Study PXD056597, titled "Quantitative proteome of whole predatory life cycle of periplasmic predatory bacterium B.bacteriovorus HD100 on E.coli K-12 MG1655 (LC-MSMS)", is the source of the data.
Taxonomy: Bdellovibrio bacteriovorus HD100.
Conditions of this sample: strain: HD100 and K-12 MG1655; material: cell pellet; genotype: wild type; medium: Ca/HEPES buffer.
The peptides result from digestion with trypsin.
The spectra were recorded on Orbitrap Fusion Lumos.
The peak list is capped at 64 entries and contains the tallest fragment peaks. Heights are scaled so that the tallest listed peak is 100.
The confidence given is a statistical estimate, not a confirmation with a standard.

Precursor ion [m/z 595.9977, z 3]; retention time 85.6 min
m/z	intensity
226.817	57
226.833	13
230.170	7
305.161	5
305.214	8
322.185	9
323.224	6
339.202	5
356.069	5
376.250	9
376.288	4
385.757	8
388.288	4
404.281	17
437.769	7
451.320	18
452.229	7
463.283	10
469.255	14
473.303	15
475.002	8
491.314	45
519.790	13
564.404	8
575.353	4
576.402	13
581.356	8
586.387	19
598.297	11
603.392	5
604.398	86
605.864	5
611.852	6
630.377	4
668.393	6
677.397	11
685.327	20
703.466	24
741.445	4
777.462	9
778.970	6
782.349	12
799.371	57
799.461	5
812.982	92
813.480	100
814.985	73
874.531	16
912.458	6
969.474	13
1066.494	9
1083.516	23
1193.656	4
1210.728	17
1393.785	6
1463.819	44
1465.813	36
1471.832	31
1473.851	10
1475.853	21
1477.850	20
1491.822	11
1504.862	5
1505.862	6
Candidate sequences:
1. (+304.21)-VSLVNGLNSEFFR [99%]
PTMs: a TMTpro tag on the N-terminus | Formula: C75[13C]7H129N19[15N]2O23 | Monoisotopic mass: 1784.9746 Da | Precursor error: -1.8 ppm | Cleavages seen: 11 of 12 | Source protein: Porin (Bd0574, Q6MQA4) | Position in protein: 226-238 | Species: Bdellovibrio bacteriovorus
Identified fragments:
y2-NH3 305.16
cleaved tag 305.21
y2 322.19
a1 376.29
b1 404.28
y3-NH3 452.23
y3 469.26
b2-H2O 473.30
b2 491.31
a3 576.40
b3-H2O 586.39
y4 598.30
b3 604.40
y5 685.33
b4 703.47
y6-NH3 782.35
y6 799.37
b6 874.53
y7 912.46
y8 969.47
y9-NH3 1066.49
y9 1083.52